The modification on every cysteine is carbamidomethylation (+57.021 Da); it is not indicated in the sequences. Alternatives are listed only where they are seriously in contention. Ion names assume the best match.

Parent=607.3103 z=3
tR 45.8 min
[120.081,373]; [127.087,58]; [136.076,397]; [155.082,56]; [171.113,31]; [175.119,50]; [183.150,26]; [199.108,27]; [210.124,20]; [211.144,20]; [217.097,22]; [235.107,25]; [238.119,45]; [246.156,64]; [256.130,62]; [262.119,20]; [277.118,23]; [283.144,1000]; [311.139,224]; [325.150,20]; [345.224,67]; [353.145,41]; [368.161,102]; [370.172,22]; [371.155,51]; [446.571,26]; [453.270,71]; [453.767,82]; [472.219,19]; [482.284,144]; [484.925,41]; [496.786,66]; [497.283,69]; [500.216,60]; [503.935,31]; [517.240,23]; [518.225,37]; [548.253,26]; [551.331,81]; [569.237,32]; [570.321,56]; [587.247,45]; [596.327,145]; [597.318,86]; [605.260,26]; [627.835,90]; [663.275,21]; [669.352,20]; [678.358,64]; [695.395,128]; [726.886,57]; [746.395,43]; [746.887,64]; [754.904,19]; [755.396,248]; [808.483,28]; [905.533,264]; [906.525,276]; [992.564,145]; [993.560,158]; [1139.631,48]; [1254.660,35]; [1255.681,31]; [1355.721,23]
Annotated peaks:
120.081 → F immonium
127.087 → internal-GP-CO
136.076 → Y immonium
155.082 → internal-GP
171.113 → internal-VA
175.119 → y1+
183.150 → internal-PI-CO
199.108 → internal-PT
211.144 → internal-PI
217.097 → internal-FS-H2O
235.107 → internal-FS
238.119 → internal-GPT-H2O
246.156 → y2+
256.130 → internal-GPT
283.144 → a2+
311.139 → b2+
345.224 → y3+
368.161 → b3+
371.155 → internal-GPTN(+0.98)
453.270 → y8++
482.284 → y4+
484.925 → y13+++
496.786 → y9++
503.935 → y14+++
548.253 → b5-H2O+
570.321 → y10++
596.327 → y5+
627.835 → y11++
663.275 → b6-H2O+
669.352 → y12-H2O++
678.358 → y12++
695.395 → y6+
726.886 → y13++
746.395 → y14-H2O++
746.887 → y14-NH3++
755.396 → y14++
808.483 → y7+
905.533 → y8+
992.564 → y9+
993.560 → y9+ 13C
1139.631 → y10+
1254.660 → y11+
Putative peptide: FYGPTN(+0.98)FSPIVNHVAR (prob. 0.99)
PTMs: deamidation on N6
Matched intensity: 81%
Cleavages seen: 14 of 15
Organism: Homo sapiens
Order taken from the database: F1-Y2

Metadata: organism=Homo sapiens. Proteins were subjected to digestion with trypsin. Fragmented by HCD.